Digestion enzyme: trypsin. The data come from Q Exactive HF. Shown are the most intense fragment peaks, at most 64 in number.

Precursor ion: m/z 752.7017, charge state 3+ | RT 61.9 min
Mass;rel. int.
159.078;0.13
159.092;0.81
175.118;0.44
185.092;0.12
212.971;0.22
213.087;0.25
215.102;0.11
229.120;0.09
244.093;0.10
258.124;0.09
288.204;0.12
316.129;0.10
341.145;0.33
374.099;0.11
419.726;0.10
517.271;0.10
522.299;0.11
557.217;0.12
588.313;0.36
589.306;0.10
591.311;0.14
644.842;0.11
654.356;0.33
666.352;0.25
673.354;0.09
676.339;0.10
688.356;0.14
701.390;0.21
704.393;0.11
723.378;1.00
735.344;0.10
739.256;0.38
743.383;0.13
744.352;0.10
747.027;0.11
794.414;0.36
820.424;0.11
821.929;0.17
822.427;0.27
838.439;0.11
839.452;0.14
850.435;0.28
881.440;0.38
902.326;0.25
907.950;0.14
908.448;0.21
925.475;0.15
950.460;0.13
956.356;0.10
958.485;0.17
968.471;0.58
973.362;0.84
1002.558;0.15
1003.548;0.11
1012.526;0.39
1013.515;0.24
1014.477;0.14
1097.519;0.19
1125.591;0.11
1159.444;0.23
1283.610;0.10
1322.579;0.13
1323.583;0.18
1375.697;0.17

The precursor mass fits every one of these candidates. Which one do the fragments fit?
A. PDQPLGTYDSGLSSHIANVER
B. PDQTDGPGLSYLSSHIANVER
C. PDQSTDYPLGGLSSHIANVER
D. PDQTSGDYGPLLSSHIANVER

Which one? B, PDQTDGPGLSYLSSHIANVER. Count of matched b and y ions: 12 for A, 19 for B, 12 for C and 13 for D.

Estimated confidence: 99%
Explained peaks: y1 175.118, a2 185.092, b2 213.087, b3 341.145, y7^2+ 419.726, y4 517.271, b5 557.217, y5 588.313, y11^2+ 644.842, y12^2+ 688.356, y6 701.390, prec-NH3^3+ 747.027, y15^2+ 821.929, y15^2+ isotope 822.427, y7 838.439, y16^2+ 850.435, y17^2+ 907.950, y8-NH3 908.448, y8 925.475, y18^2+ 958.485, b19-NH3^2+ 968.471, y9 1012.526, y19-H2O^2+ 1013.515, y10 1125.591, y12 1375.697